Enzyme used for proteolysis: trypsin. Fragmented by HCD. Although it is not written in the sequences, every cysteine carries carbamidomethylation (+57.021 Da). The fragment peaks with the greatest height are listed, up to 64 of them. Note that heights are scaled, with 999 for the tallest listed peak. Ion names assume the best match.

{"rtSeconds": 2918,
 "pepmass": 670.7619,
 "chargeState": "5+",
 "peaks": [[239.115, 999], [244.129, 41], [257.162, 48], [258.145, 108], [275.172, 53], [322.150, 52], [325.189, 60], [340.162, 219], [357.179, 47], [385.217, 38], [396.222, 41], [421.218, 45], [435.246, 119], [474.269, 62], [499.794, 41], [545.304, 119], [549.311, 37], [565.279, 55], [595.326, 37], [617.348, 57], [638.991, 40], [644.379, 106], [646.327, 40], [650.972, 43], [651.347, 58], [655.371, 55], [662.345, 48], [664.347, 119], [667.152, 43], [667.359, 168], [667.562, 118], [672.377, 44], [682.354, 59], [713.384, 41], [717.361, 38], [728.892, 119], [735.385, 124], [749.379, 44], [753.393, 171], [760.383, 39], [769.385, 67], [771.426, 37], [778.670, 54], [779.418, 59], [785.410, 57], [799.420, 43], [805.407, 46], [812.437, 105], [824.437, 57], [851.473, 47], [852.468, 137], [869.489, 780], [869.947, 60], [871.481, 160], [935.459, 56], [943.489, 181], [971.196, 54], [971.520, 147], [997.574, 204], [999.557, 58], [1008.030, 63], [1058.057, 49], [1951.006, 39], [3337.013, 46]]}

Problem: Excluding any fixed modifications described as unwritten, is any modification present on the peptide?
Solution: No, nothing to report.

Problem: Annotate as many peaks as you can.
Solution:
239.115 → b2
244.129 → VGS internal
257.162 → y2-H2O
258.145 → y2-NH3
275.172 → y2
322.150 → b3-H2O
325.189 → PQV internal
340.162 → b3
357.179 → VEQ internal
396.222 → PQVA internal
421.218 → b4-H2O
435.246 → y8^2
474.269 → y4
545.304 → y5
565.279 → b6-H2O
595.326 → PQVAAQ internal
644.379 → y6
664.347 → b7-H2O
667.152 → p-H2O^5
667.359 → p-NH3^5
667.562 → p-NH3^5 13C
682.354 → b7
735.385 → b8-H2O
753.393 → b8
812.437 → y15^2
852.468 → y8-NH3
869.489 → y8
869.947 → y16^2
943.489 → y17^2
971.196 → y27^3
997.574 → y9

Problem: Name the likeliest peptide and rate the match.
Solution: THTVGSVAKVEQVKFDATSMHVKPQVAAQQK, probability 99%